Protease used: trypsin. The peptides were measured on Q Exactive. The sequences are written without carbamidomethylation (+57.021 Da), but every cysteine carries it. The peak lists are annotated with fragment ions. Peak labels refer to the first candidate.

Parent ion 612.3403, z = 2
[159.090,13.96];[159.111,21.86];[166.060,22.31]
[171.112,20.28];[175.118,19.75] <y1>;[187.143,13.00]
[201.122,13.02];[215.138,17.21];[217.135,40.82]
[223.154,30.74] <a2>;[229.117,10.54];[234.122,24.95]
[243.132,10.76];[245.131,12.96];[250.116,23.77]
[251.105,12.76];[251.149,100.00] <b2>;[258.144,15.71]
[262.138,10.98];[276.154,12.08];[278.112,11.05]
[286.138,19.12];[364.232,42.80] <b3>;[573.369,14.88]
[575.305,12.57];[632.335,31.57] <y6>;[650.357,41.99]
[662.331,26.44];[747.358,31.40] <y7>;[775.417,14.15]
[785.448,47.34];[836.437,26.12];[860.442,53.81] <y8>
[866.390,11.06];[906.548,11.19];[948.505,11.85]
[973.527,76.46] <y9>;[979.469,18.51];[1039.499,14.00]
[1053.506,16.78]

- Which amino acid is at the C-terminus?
  Arginine (R).

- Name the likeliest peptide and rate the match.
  {"LHLIDLAGSER": "99%"}

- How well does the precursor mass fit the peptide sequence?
  Using the theoretical m/z of 612.3408, one obtains an error of -0.8 ppm.

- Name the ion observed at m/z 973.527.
  At m/z 973.527: y9, corresponding to the last 9 residues (LIDLAGSER), charge 1+.

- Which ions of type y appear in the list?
  y1, y6, y7, y8 and y9.

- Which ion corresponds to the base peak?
  Peak at m/z 251.149, assigned b2: the first 2 residues (LH), charge 1+.